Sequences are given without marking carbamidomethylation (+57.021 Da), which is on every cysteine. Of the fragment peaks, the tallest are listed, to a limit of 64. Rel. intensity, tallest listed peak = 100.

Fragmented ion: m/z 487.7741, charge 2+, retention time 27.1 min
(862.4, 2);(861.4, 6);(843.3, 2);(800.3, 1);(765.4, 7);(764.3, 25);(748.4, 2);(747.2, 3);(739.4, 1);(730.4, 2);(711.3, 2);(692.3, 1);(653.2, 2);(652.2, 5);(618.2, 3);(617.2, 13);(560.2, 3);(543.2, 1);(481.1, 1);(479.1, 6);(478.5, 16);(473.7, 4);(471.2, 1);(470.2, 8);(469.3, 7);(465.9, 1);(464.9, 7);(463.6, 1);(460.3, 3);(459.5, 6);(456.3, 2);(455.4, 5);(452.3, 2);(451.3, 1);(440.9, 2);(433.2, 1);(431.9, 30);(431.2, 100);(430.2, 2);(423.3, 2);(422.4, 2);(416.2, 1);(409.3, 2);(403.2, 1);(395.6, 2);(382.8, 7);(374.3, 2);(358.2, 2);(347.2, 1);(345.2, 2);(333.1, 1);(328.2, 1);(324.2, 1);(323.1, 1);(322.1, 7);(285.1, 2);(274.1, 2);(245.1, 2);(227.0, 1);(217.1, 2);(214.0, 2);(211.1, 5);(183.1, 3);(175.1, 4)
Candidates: {"IPFGQSAVR": "firm"}
Modified residues: none
Chemical formula: C44H71N13O12
Precursor error: -0.9 ppm
Cleavages seen: 5 of 8
Observed mass: 973.534 Da
Stretches of unproven order: Q5-V8
Assigned peaks:
175.1 → y1
183.1 → a2
211.1 → b2
358.2 → b3
382.8 → y7++
431.2 → y8++
478.5 → precursor-H2O++
560.2 → y5
617.2 → y6
618.2 → y6 isotope
747.2 → y7-NH3
764.3 → y7
765.4 → y7 isotope
843.3 → y8-H2O
861.4 → y8
862.4 → y8 isotope

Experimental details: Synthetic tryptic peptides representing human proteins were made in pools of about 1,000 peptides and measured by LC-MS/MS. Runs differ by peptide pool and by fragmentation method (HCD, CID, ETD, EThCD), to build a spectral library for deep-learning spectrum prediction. The sample: run type: standard; material: synthetic tryptic peptide pool. Instrument = Orbitrap Fusion ETD; fragmentation = CID. Expect fragment mass errors of up to 0.5 m/z. The peptides are synthetic standards.